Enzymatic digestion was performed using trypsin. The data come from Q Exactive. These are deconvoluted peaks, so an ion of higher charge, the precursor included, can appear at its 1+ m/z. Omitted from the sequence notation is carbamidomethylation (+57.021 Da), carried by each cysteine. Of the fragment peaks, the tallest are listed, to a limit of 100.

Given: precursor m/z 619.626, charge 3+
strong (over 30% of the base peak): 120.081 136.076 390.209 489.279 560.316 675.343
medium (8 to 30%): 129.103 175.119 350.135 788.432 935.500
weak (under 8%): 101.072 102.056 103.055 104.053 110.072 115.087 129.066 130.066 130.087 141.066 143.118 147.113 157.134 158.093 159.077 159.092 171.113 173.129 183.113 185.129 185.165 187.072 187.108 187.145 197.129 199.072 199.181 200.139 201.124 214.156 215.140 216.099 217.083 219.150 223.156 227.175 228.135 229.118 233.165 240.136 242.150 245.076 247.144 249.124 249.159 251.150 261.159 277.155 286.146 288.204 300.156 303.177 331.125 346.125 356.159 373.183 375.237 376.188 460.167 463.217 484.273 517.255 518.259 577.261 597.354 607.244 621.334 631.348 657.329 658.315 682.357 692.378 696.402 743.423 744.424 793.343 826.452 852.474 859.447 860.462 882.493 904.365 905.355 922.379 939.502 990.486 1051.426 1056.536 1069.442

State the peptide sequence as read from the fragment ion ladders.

The precursor, m/z 619.626 with charge state 3+, has neutral mass 1855.856 Da.

From a start of water plus a proton (19.018), the y ions read from the C-terminal end:
y1 175.119: +156.101 = R
y2 303.177: +128.058 = Q
y3 390.209: +87.032 = S
y4 489.279: +99.070 = V
y5 560.316: +71.037 = A
y6 675.343: +115.027 = D
y7 788.432: +113.089 = L/I
y8 935.500: +147.068 = F
Step from the final y ion to the whole peptide (MH+): 921.36 = a gap, left open

b series, reading in from the N-terminus, initial value a proton (1.007):
b ion 187.072: +186.065 = a gap that could be W, or A + D, or E + G
b ion 350.135: +163.063 = Y
b ion 463.217: +113.082 = L/I
b ion 577.261: +114.044 = N
b ion 793.343: +216.082 = a gap that could be D + T, or E + S
b ion 922.379: +129.036 = E
b ion 1069.442: +147.063 = F

So far the sequence reads [186.065]YLN[216.082]EFLDAVSQR, with masses in place of the unread parts. Read L as L or I.

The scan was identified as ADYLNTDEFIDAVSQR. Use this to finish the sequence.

Gap 186.065 -> AD (186.064)
Gap 216.082 -> TD (216.075)
Whole peptide: calculated 1855.859 Da, measured 1855.856.

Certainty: almost certain
Fragment annotation:
y1 +R 175.119
y2 +Q 303.177
y3 +S 390.209
y4 +V 489.279
y5 +A 560.316
y6 +D 675.343
y7 +I 788.432
y8 +F 935.500
b2 +AD 187.072
b3 +Y 350.135
b4 +L 463.217
b5 +N 577.261
b7 +TD 793.343
b8 +E 922.379
b9 +F 1069.442
y1-NH3 158.093
y2-NH3 286.146
y3-NH3 373.183
y6-H2O 657.329
y6-NH3 658.315
b8-H2O 904.365
b8-NH3 905.355
b9-H2O 1051.426
a2 159.077
int. AV-CO 143.118
int. AV 171.113
int. VS 187.108
int. TD-H2O 199.072
int. LN-CO 200.139
int. ID-CO 201.124
int. NT 216.099
int. TD 217.083
int. LN 228.135
int. ID 229.118
int. FI-CO 233.165
int. DE 245.076
int. YL-CO 249.159
int. FI 261.159
int. YL 277.155
int. IDA 300.156
int. NTD 331.125
int. TDE 346.125
int. FID 376.188
int. NTDE 460.167
Q immonium 101.072
E immonium 102.056
F immonium 120.081
Y immonium 136.076